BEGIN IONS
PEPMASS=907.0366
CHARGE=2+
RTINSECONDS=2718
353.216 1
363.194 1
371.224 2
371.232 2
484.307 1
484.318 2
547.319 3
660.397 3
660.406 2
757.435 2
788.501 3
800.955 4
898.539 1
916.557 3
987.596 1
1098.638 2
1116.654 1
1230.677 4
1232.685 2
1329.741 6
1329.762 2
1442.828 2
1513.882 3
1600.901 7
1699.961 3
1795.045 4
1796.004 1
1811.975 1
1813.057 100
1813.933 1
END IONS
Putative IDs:
1) IVSALVDQAQKLALTSR (confidence 0.99)
PTMs: none | Calculated monoisotopic mass: 1812.0469 Da | Error: +6.5 ppm | Explained intensity: 91% | Cleavages seen: 12 of 16 | Species: Chryseobacterium nematophagum | Order not fixed by the main ion series: D7-Q8, A13-L14, T15-R17
Peak labels: 1813.06 (p); 1600.90 (y15); 1329.74 (y12); 800.96 (y15^2); 1230.68 (y11); 547.32 (y5); 788.50 (y7); 1699.96 (y16); 660.40 (b13-H2O^2); 916.56 (y8); 1513.88 (y14); 484.32 (b5); 371.23 (b4); 1098.64 (y10-NH3); 1442.83 (y13); 757.44 (y14^2); 660.41 (y6); 353.22 (b4-H2O); 987.60 (y9); 898.54 (y8-H2O); 363.19 (y3)

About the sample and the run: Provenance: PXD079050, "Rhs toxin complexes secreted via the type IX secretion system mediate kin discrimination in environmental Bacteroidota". Species sampled: Chryseobacterium nematophagum. Experimental condition: material: culture supernatant (secreted proteins); time: overnight culture; extract: TCA precipitation. Digestion was done with trypsin. Spectrometer: timsTOF HT.